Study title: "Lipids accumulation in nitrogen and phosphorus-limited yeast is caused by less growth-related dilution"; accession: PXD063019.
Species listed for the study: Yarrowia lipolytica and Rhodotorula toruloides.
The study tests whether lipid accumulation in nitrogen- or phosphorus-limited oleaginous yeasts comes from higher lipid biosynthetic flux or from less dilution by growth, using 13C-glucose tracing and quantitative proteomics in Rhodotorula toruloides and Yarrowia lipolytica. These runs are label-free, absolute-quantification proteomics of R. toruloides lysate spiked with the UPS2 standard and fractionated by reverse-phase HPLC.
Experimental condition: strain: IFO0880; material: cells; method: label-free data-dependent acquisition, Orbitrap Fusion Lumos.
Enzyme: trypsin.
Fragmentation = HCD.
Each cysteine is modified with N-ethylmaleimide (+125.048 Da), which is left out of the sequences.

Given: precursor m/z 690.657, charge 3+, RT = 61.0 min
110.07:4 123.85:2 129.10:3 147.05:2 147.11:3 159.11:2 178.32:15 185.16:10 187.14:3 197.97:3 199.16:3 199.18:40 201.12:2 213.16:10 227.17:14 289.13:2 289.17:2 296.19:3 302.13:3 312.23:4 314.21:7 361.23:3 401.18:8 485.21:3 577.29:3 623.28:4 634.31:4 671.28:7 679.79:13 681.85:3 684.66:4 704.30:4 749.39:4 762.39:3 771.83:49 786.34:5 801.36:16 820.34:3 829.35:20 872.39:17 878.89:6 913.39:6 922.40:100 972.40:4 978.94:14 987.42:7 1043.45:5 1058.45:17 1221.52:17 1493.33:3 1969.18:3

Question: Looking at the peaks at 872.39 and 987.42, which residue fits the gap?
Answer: Measured gap 115.03 versus residue mass 115.03: a match to aspartate (D).

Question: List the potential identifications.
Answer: LLSVDPSHYADAPTEACR - secure, 99%

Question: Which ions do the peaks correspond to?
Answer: y(4)(2+) (302.13); y(5) (704.30); y(6) (801.36); y(6)(2+) (401.18); y(7) (872.39); y(8) (987.42); y(9) (1058.45); y(10) (1221.52); y(11)(2+) (679.79); y(13)(2+) (771.83); y(14)(2+) (829.35); y(15)(2+) (878.89); y(16)(2+) (922.40); y(17)(2+) (978.94); b(2) (227.17); b(3) (314.21); y(8)-H2O(2+) (485.21); y(11)-NH3(2+) (671.28); y(14)-H2O(2+) (820.34); y(16)-H2O(2+) (913.39); b(3)-H2O (296.19); a(2) (199.18); p-H2O(3+) (684.66); int. LS (201.12); imm H (110.07)

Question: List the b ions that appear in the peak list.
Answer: b2 and b3.

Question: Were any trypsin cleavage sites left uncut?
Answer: Missed sites: 0.

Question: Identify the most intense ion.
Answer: The m/z 922.40 peak is y(16)(2+), meaning the last 16 residues (SVDPSHYADAPTEACR), charge 2+.